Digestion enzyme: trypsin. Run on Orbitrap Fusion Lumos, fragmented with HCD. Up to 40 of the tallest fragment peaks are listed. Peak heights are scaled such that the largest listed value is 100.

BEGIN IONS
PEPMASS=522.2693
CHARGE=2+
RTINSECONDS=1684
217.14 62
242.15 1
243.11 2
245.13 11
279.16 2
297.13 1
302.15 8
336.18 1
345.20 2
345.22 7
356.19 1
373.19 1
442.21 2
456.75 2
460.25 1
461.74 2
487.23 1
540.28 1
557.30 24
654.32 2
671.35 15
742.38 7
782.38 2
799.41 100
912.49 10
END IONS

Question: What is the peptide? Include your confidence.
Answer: MIGANPDAVR
Posterior probability: 0.99

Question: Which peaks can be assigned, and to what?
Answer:
799.41  y8
217.14  a2
557.30  y5
671.35  y6
245.13  b2
912.49  y9
302.15  b3
345.22  y3
742.38  y7
456.75  y9 2+
654.32  y6-NH3
782.38  y8-NH3
279.16  y5 2+
243.11  internal GAN
345.20  a4
373.19  b4
540.28  y5-NH3
460.25  y4
242.15  internal IGA
356.19  internal IGAN
487.23  b5
336.18  y6 2+

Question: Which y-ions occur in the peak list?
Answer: y3, y4, y5, y6, y7, y8 and y9.